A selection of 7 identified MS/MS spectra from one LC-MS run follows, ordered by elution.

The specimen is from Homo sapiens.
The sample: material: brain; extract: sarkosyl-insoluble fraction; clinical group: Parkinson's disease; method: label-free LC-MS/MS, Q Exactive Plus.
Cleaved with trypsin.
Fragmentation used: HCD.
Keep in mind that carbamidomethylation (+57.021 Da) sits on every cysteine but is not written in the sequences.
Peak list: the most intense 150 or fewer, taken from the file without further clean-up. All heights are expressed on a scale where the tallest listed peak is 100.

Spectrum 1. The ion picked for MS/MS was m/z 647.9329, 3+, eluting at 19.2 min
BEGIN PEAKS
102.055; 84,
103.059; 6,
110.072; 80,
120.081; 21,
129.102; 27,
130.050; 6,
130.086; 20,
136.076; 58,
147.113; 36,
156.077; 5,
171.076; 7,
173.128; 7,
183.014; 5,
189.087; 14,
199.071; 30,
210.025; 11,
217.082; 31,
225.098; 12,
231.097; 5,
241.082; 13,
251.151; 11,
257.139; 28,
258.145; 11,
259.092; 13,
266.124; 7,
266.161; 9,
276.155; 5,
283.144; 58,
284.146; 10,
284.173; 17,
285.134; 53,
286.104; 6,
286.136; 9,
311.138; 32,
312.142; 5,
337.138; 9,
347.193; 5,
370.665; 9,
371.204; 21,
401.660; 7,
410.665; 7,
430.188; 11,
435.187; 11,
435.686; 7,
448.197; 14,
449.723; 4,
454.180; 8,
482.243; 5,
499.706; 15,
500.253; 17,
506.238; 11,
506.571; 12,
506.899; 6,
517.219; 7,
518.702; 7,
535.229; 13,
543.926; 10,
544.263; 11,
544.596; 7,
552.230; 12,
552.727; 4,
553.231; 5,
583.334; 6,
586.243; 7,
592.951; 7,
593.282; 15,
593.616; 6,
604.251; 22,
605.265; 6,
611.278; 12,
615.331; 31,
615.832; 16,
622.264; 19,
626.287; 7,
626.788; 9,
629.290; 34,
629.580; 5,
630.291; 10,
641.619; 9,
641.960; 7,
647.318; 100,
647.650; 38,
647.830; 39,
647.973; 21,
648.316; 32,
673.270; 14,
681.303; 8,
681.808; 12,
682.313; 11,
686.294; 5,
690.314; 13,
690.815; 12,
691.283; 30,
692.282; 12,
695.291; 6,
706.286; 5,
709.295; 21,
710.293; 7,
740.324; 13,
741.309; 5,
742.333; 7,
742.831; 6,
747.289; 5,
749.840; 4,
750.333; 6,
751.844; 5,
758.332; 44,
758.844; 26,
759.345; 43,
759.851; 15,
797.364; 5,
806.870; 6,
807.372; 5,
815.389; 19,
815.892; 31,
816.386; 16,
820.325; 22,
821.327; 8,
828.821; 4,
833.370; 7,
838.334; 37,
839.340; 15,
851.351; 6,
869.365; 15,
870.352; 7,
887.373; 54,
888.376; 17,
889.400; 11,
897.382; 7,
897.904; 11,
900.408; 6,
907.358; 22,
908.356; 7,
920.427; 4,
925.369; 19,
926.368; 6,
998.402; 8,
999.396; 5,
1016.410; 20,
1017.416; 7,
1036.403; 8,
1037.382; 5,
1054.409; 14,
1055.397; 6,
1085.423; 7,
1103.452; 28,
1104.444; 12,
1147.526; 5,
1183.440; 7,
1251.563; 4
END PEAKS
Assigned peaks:
y1 147.113
y2 284.173
y3 371.204
y4 500.253
y5 629.290
y6 758.332
y7 887.373
y8 1016.410
y9 1103.452
y9++ 552.230
y13++ 747.289
y14++ 828.821
b2 285.134
b3 448.197
b4 535.229
b5 622.264
b6 709.295
b7 838.334
b8 925.369
b9 1054.409
b10 1183.440
y1-H2O 129.102
y1-NH3 130.086
y2-H2O 266.161
y4-H2O 482.243
y5-H2O 611.278
y6-H2O 740.324
y6-NH3 741.309
y6-H2O++ 370.665
y7-H2O 869.365
y7-NH3 870.352
y7-H2O++ 435.187
y8-H2O 998.402
y8-H2O++ 499.706
y9-H2O 1085.423
b3-H2O 430.188
b4-H2O 517.219
b5-H2O 604.251
b6-H2O 691.283
b7-H2O 820.325
b7-H2O++ 410.665
b8-H2O 907.358
b8-H2O++ 454.180
b9-H2O 1036.403
b9-H2O++ 518.702
a2 257.139
a6 681.303
int SE-CO 189.087
int SE-H2O 199.071
int SE 217.082
int SH 225.098
int EE-CO 231.097
int EE-H2O 241.082
int EE 259.092
int FY-CO 283.144
int FY 311.138
imm. E 102.055
imm. H 110.072
imm. F 120.081
imm. Y 136.076
imm. E iso1 103.059
a2 iso1 258.145
int FY-CO iso1 284.146
b2 iso1 286.136
int FY iso1 312.142
y7-H2O++ iso1 435.686
y9++ iso1 552.727
y9++ iso2 553.231
y5 iso1 630.291
b6-H2O iso1 692.282
b6 iso1 710.293
b7-H2O iso1 821.327
b7 iso1 839.340
y7 iso1 888.376
b8-H2O iso1 908.356
b8 iso1 926.368
y8 iso1 1017.416
Possible sequences:
#1 HFYSSSESEEEEESHK as its M+1 isotope - firm
Modifications: none; Chemical formula: C81H113N21O35; Organism: Homo sapiens; Residues the ladder does not order: H1-F2

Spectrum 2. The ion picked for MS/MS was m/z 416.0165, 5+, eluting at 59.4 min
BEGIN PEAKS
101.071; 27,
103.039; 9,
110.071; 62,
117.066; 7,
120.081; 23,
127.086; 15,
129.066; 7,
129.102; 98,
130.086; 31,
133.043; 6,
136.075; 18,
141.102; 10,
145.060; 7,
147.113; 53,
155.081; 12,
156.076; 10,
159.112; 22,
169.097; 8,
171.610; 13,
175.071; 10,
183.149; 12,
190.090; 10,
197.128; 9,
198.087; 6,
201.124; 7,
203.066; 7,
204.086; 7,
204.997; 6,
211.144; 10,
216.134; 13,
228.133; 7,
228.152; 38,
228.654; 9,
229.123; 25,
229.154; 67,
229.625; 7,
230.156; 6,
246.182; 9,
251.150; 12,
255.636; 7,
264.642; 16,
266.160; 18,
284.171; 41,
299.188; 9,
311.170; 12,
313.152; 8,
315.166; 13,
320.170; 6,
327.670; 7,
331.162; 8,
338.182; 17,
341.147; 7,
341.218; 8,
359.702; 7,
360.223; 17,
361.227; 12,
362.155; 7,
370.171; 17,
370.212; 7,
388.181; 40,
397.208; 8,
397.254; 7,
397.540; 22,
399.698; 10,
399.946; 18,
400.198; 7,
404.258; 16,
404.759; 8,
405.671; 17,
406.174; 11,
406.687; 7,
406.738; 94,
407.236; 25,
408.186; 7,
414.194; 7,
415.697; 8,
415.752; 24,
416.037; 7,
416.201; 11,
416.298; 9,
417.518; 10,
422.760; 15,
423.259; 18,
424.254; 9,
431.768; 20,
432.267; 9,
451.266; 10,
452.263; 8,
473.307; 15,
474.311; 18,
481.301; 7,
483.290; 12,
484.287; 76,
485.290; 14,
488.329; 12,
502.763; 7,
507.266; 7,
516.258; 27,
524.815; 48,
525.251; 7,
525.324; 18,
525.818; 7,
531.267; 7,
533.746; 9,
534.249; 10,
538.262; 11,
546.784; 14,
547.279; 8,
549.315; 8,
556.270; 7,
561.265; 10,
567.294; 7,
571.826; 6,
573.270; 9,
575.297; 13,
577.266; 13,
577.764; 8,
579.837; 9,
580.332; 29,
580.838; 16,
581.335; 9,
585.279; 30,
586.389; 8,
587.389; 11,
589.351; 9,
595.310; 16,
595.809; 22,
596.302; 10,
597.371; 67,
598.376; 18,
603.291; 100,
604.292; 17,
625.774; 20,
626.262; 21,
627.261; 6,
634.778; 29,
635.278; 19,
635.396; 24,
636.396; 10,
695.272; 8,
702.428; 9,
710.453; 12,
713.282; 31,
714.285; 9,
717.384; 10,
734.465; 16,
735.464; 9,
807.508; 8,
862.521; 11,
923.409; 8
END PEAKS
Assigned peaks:
y1 147.113
y2 284.171
y3 397.254
y4 484.287
y5 597.371
y5++ 299.188
y6 710.453
y7 807.508
y7++ 404.258
y15+++ 507.266
b2 203.066
b3 331.162
b4 388.181
b6 556.270
b14++ 634.778
b17+++ 531.267
y1-H2O 129.102
y1-NH3 130.086
y2-H2O 266.160
b3-H2O 313.152
b4-H2O 370.171
b6-H2O 538.262
b14-H2O++ 625.774
b14-NH3++ 626.262
a2 175.071
int SLH-H2O 320.170
int SLH 338.182
int GGEP 341.147
int GEPL 397.208
int LSLH 451.266
imm. H 110.071
y7++ iso1 404.759
y4 iso1 485.290
y5 iso1 598.376
b14++ iso1 635.278
Possible sequences:
#1 DSKGPASGSTHGGEPLLSLHK as its M+1 isotope - firm
Modifications: none; Chemical formula: C88H143N27O31; Organism: Homo sapiens; Residues the ladder does not order: D1-S2, P5-A6, S7-E14

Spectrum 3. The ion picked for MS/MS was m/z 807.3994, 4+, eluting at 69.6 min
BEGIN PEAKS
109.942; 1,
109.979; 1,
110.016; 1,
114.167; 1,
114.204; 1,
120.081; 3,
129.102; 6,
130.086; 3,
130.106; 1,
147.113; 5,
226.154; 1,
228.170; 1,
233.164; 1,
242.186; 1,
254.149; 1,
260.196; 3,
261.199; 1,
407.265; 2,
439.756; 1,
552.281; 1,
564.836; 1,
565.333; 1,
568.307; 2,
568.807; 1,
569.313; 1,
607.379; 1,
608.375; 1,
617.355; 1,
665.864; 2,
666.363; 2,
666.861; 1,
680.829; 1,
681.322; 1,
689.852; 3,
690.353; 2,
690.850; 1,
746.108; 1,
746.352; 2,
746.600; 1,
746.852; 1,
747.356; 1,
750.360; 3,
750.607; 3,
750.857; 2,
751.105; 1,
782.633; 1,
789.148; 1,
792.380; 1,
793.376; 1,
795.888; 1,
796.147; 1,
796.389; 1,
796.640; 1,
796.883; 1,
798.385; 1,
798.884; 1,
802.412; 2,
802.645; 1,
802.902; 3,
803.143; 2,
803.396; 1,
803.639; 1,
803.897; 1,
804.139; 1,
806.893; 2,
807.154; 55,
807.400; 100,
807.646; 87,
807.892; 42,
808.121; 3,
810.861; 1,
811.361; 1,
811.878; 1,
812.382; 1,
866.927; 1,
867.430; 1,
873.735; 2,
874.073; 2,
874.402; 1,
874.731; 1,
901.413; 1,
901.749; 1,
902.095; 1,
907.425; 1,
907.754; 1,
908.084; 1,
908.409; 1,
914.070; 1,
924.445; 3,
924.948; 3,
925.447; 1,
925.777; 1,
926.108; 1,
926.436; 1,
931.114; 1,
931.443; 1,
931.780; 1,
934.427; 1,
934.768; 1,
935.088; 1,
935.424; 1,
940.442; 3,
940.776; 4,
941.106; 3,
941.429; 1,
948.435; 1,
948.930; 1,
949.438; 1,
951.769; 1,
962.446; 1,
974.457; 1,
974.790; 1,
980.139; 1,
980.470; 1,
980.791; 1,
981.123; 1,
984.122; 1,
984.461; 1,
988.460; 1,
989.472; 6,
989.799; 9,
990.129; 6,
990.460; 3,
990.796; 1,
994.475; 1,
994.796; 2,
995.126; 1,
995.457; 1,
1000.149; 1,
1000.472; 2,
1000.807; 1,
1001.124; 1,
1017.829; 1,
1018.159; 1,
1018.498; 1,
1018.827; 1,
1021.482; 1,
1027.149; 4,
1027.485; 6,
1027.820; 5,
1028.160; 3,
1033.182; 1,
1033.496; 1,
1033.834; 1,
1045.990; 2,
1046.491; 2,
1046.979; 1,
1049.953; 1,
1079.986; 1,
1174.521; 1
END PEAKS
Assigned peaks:
y1 147.113
y2 260.196
y3 407.265
y5 607.379
y7++ 439.756
y9++ 568.307
y11++ 689.852
y13++ 811.878
y16++ 948.435
y26+++ 1000.149
y26++++ 750.360
b2 228.170
b10++ 564.836
b12++ 665.864
b15++ 802.412
b16++ 866.927
b17++ 924.445
b19++ 1045.990
b21++ 1174.521
b23+++ 873.735
b24+++ 907.425
b25+++ 940.442
b26+++ 989.472
b27+++ 1027.149
y1-H2O 129.102
y1-NH3 130.086
y2-H2O 242.186
precursor-H2O++++ 802.645
precursor-NH3++++ 802.902
int KP 226.154
imm. F 120.081
y1-H2O iso1 130.106
y2 iso1 261.199
b10++ iso1 565.333
y9++ iso1 568.807
y9++ iso2 569.313
b12++ iso1 666.363
b12++ iso2 666.861
y11++ iso1 690.353
y11++ iso2 690.850
y26++++ iso1 750.607
y26++++ iso2 750.857
y26++++ iso3 751.105
y13++ iso1 812.382
b16++ iso1 867.430
b23+++ iso1 874.073
b23+++ iso2 874.402
b23+++ iso3 874.731
b24+++ iso1 907.754
b24+++ iso2 908.084
b17++ iso1 924.948
b17++ iso2 925.447
b25+++ iso1 940.776
b25+++ iso2 941.106
y16++ iso1 948.930
y16++ iso2 949.438
b26+++ iso1 989.799
b26+++ iso2 990.129
b26+++ iso3 990.460
b27+++ iso1 1027.485
b27+++ iso2 1027.820
b27+++ iso3 1028.160
b19++ iso1 1046.491
Possible sequences:
#1 VKPPRPRAPESDTGDEDQDQERDTVFLK as its M+1 isotope - firm
Modifications: none; Chemical formula: C136H217N41O50; Organism: Homo sapiens; Residues the ladder does not order: V1-K2, P3-E10, S11-D12, T13-D15, Q18-D19, Q20-E21, R22-D23

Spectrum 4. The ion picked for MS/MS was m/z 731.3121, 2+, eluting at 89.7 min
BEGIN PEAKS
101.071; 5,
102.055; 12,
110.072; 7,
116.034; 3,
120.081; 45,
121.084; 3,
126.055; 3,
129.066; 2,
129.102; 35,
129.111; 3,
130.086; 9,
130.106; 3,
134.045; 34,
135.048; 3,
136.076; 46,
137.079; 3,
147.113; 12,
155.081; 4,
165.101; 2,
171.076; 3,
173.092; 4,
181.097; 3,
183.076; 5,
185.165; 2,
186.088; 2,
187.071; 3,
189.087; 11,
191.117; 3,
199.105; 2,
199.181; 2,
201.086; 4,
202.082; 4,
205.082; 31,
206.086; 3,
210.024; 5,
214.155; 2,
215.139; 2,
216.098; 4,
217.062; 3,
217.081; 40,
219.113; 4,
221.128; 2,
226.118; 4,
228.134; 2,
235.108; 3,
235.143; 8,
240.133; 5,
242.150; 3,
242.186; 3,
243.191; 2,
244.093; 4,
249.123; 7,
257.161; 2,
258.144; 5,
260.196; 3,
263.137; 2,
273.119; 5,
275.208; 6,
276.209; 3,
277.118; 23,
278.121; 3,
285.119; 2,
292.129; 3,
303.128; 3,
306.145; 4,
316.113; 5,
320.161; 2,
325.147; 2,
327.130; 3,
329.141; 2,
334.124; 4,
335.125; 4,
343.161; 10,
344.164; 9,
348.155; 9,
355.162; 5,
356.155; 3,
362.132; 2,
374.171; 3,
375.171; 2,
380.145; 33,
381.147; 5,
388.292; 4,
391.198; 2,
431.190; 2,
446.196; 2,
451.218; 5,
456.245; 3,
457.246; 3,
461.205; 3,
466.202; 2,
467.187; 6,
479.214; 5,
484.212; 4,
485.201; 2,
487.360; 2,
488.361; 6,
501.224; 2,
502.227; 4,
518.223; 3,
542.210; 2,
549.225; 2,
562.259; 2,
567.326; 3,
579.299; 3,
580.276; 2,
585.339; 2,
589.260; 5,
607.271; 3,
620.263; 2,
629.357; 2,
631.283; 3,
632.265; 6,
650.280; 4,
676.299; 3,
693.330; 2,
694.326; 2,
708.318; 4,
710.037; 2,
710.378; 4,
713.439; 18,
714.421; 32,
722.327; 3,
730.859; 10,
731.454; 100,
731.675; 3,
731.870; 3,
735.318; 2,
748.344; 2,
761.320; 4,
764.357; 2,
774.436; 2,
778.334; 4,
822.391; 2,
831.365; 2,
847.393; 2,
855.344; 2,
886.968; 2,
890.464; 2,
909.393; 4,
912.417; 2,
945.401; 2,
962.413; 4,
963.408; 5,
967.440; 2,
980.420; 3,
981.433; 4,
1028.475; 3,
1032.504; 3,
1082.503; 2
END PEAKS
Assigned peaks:
y1 134.045
y2 205.082
y3 334.124
b2 217.081
b3 380.145
b4 479.214
b6 607.271
b7 708.318
b9 909.393
y1-H2O 116.034
y2-H2O 187.071
y3-H2O 316.113
b3-H2O 362.132
b4-H2O 461.205
b5-H2O 518.223
b6-H2O 589.260
b10-H2O 962.413
b10-NH3 963.408
a2 189.087
a4 451.218
int GA-CO 101.071
int GA 129.066
int AT-H2O 155.081
int AT 173.092
int EA-H2O 183.076
int AF-CO 191.117
int EA 201.086
int NS 202.082
int TN 216.098
int AF 219.113
int VGA 228.134
int YV-CO 235.143
int FE-CO 249.123
int YV 263.137
int NSA 273.119
int FE 277.118
int TNS-H2O 285.119
int TNS 303.128
int SAF 306.145
int YVG 320.161
int AFE 348.155
int YVGA 391.198
imm. E 102.055
imm. F 120.081
imm. Y 136.076
imm. F iso1 121.084
y1 iso1 135.048
imm. Y iso1 137.079
y2 iso1 206.086
int FE iso1 278.121
b3 iso1 381.147
Possible sequences:
#1 SEYVGATNSAFEAD as its M+1 isotope - firm
Modifications: none; Chemical formula: C62H89N15O26; Organism: Homo sapiens; Residues the ladder does not order: S1-E2, G5-A6, N8-S9, A10-F11

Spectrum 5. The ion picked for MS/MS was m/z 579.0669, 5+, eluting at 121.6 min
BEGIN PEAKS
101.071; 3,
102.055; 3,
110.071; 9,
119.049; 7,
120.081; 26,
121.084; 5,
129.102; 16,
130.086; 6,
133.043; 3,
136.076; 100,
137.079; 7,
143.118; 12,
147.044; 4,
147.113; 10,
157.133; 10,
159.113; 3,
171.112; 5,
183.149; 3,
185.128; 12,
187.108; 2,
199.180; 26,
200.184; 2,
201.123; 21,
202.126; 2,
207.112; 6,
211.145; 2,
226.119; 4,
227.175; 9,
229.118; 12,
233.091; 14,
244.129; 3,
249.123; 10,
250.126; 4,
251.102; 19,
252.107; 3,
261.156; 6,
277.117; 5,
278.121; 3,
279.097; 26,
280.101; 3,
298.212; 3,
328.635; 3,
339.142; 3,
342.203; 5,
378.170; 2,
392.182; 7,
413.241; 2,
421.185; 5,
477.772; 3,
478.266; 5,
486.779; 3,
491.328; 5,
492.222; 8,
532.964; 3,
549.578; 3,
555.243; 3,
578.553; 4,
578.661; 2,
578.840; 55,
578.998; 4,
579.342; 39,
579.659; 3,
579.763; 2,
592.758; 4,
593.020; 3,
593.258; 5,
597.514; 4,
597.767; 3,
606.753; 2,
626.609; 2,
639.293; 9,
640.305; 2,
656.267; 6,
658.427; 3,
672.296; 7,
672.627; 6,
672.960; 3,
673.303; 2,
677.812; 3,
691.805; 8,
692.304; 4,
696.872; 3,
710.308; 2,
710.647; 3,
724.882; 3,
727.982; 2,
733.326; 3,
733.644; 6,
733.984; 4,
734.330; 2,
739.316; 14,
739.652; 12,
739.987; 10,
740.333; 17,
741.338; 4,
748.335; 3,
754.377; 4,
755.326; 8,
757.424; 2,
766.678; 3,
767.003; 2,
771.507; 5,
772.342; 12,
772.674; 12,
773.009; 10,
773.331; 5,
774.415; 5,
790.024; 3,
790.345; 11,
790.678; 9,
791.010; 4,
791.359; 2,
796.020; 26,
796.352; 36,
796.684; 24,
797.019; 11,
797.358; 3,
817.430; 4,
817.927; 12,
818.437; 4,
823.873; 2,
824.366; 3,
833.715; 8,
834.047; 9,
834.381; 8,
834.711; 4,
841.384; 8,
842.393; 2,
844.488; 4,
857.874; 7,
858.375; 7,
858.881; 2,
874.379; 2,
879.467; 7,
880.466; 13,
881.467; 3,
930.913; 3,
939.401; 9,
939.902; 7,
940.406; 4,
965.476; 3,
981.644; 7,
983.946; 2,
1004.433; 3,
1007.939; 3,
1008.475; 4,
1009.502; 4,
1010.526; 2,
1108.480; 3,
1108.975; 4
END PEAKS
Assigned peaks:
y1 147.113
y2 261.156
y3 421.185
y4 492.222
y5 639.293
y6 740.333
y7 841.384
y15++ 857.874
y16++ 939.401
y16+++ 626.609
y17++ 1007.939
y17+++ 672.296
y18+++ 710.308
y19++ 1108.480
y19+++ 739.316
y20+++ 772.342
y21+++ 796.020
y22+++ 833.715
b2 279.097
b3 392.182
y1-H2O 129.102
y1-NH3 130.086
y2-NH3 244.129
y7-NH3 824.366
a2 251.102
int AV-CO 143.118
int IA-CO 157.133
int VS-CO 159.113
int AV 171.112
int IA 185.128
int VS 187.108
int LI-CO 199.180
int DL-CO 201.123
int LI 227.175
int DL 229.118
int TF 249.123
int NH 252.107
int LIA 298.212
int SNH 339.142
int DLI 342.203
int DLIA 413.241
imm. H 110.071
imm. F 120.081
imm. C(cam) 133.043
imm. Y 136.076
imm. F iso1 121.084
imm. Y iso1 137.079
int LI-CO iso1 200.184
int DL-CO iso1 202.126
int TF iso1 250.126
b2 iso1 280.101
y17+++ iso1 672.627
y17+++ iso2 672.960
y18+++ iso1 710.647
y19+++ iso1 739.652
y19+++ iso2 739.987
y6 iso1 741.338
y20+++ iso1 772.674
y20+++ iso2 773.009
y21+++ iso1 796.352
y21+++ iso2 796.684
y21+++ iso3 797.019
y22+++ iso1 834.047
y22+++ iso2 834.381
y22+++ iso3 834.711
y7 iso1 842.393
y15++ iso1 858.375
y15++ iso2 858.881
y16++ iso1 939.902
y16++ iso2 940.406
y19++ iso1 1108.975
Possible sequences:
#1 YDLIAVSNHYGGMRDGHYTTFACNK as its M+1 isotope - firm
Modifications: only the fixed ones; Chemical formula: C126H184N36O39S2; Organism: Homo sapiens; Residues the ladder does not order: Y1-D2, G11-Y18

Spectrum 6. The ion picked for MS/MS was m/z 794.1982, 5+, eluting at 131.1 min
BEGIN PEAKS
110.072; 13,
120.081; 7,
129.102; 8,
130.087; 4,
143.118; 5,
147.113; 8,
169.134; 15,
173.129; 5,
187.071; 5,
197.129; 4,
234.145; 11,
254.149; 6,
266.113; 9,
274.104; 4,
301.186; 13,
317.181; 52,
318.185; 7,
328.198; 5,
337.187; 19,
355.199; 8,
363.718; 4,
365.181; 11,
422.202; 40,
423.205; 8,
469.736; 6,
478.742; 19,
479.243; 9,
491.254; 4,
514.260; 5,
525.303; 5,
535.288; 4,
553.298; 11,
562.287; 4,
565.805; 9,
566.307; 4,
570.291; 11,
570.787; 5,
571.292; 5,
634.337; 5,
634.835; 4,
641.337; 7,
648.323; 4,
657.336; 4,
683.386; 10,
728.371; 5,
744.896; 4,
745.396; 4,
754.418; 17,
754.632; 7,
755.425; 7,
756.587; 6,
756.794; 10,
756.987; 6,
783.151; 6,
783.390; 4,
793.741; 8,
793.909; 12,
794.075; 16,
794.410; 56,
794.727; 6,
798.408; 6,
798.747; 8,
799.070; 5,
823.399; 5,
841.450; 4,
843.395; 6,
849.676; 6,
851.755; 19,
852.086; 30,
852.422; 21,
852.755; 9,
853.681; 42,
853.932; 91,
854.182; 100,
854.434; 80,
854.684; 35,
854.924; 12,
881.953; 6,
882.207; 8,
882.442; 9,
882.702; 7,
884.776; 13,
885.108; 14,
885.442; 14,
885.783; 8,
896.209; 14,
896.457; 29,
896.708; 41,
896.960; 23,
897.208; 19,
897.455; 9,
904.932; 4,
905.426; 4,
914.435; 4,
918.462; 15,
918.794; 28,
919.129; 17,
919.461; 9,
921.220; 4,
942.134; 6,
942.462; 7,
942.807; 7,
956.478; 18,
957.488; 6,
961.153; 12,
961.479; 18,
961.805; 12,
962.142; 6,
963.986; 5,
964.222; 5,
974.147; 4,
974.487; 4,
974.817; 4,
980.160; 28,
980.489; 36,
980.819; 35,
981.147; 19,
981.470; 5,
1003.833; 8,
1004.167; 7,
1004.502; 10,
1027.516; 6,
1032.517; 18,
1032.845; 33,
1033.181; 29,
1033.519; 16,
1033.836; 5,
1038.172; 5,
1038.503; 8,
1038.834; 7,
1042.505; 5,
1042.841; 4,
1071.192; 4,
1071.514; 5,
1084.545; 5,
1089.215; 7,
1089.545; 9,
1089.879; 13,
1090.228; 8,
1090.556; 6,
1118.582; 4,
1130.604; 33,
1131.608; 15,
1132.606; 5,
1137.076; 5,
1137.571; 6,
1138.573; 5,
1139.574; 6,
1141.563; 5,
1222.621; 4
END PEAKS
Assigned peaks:
y1 147.113
y2 234.145
y5 491.254
y12 1130.604
y12++ 565.805
y13++ 634.337
y23+++ 798.408
y24+++ 851.755
y25+++ 884.776
y26+++ 918.462
y27+++ 942.134
y28+++ 961.153
y29+++ 980.160
y30+++ 1003.833
y32+++ 1071.192
b6 570.291
b7 683.386
b8 754.418
b9 841.450
b10 956.478
b10++ 478.742
b11 1027.516
b11++ 514.260
b12 1084.545
b13 1141.563
b15++ 657.336
b20++ 914.435
y1-H2O 129.102
y1-NH3 130.087
b10-H2O++ 469.736
b13-H2O++ 562.287
b15-H2O++ 648.323
a2 143.118
int ASD 274.104
imm. H 110.072
b10++ iso1 479.243
y12++ iso1 566.307
b6 iso1 571.292
y13++ iso1 634.835
b8 iso1 755.425
y23+++ iso1 798.747
y24+++ iso1 852.086
y24+++ iso2 852.422
y24+++ iso3 852.755
y25+++ iso1 885.108
y25+++ iso2 885.442
y25+++ iso3 885.783
y26+++ iso1 918.794
y26+++ iso2 919.129
y26+++ iso3 919.461
y27+++ iso1 942.462
b10 iso1 957.488
y28+++ iso1 961.479
y29+++ iso1 980.489
y29+++ iso2 980.819
y29+++ iso3 981.147
y30+++ iso1 1004.167
y30+++ iso2 1004.502
y12 iso1 1131.608
y12 iso2 1132.606
Possible sequences:
#1 LGGREGLASDAGGATVCSAPSRQELWAHPGTTGLLAGESK as its M+2 isotope - good
Modifications: only the fixed ones; Chemical formula: C167H270N52O58S; Organism: Homo sapiens; Residues the ladder does not order: L1-G6, S18-P20, S21-A27, P29-L35, A36-E38

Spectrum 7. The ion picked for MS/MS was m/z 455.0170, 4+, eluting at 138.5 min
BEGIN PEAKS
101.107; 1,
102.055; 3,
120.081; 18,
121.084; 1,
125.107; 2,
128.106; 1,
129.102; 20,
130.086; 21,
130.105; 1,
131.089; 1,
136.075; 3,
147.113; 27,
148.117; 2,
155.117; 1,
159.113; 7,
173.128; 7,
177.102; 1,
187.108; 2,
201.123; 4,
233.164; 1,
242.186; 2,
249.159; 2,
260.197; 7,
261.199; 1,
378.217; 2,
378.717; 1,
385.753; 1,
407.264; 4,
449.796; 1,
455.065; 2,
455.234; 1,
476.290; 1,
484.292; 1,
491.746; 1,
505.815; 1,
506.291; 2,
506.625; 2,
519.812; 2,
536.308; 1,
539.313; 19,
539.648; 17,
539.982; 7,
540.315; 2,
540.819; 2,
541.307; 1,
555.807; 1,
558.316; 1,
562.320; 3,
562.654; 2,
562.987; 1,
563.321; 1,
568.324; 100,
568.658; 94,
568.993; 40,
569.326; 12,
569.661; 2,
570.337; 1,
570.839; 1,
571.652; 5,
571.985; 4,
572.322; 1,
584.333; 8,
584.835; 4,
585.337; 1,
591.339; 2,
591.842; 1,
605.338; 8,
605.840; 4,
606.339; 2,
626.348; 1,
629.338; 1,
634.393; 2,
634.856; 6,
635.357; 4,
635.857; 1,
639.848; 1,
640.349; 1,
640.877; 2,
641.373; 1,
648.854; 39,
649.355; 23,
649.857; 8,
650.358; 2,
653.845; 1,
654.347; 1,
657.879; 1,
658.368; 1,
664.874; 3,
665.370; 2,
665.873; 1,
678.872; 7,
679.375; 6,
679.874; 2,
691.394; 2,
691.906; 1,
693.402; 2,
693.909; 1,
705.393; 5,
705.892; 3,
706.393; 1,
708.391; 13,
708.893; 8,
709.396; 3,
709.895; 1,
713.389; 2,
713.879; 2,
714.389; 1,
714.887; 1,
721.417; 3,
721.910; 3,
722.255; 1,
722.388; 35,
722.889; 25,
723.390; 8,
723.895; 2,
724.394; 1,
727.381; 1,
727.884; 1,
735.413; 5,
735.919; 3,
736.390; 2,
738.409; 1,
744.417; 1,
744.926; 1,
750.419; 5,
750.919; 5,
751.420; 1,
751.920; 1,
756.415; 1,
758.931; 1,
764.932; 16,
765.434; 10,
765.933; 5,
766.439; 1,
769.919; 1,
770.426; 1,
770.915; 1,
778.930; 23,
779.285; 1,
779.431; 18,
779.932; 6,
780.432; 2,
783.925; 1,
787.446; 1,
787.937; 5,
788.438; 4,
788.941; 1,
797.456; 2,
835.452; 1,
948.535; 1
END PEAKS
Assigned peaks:
y1 147.113
y2 260.197
y3 407.264
y4 536.308
y6 736.390
y7 835.452
y8 948.535
y13++ 758.931
y13+++ 506.291
y14+++ 539.313
y15+++ 568.324
b2 201.123
b12++ 640.877
b13++ 705.393
b14++ 778.930
y1-H2O 129.102
y1-NH3 130.086
y2-H2O 242.186
y11-NH3++ 657.879
y12-NH3++ 693.402
y13-NH3++ 750.419
b14-H2O++ 769.919
a2 173.128
int SV-CO 159.113
int SV 187.108
imm. K 101.107
imm. E 102.055
imm. F 120.081
imm. F iso1 121.084
y1-H2O iso1 130.105
y1-NH3 iso1 131.089
y1 iso1 148.117
y2 iso1 261.199
y13+++ iso1 506.625
y14+++ iso1 539.648
y14+++ iso2 539.982
y14+++ iso3 540.315
y15+++ iso1 568.658
y15+++ iso2 568.993
y15+++ iso3 569.326
b12++ iso1 641.373
y12-NH3++ iso1 693.909
b13++ iso1 705.892
b13++ iso2 706.393
y13-NH3++ iso1 750.919
y13-NH3++ iso2 751.420
y13-NH3++ iso3 751.920
b14-H2O++ iso1 770.426
b14++ iso1 779.431
b14++ iso2 779.932
b14++ iso3 780.432
Possible sequences:
#1 LSVNARARIVAEEFLK as its M+1 isotope - firm
Modifications: none; Chemical formula: C81H138N24O23; Organism: Homo sapiens; Residues the ladder does not order: N4-R8, A11-E12